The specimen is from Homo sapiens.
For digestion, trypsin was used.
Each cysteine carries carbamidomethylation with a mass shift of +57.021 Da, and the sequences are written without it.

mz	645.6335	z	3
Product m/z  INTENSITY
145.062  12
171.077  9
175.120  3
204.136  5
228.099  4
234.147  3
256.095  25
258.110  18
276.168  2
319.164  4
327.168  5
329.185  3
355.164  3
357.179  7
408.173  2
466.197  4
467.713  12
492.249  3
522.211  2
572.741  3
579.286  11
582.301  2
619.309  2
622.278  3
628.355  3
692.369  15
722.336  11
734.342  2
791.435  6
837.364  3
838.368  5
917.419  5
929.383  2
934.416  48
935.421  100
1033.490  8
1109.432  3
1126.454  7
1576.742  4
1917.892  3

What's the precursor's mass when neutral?
A neutral mass of 1933.879 Da follows from (m/z − 1.00728) × 3.

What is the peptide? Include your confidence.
{"KCHTCQNGGTVILM(ox)DGK": 0.99}

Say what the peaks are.
204.136: y2, 319.164: y3, 408.173: b6^2, 466.197: y4, 522.211: b9^2, 572.741: b10^2, 579.286: y5, 622.278: b11^2, 692.369: y6, 791.435: y7, 929.383: b7, 1126.454: b10-18

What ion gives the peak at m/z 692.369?
At m/z 692.369: y6, corresponding to the last 6 residues (ILMDGK), charge 1+.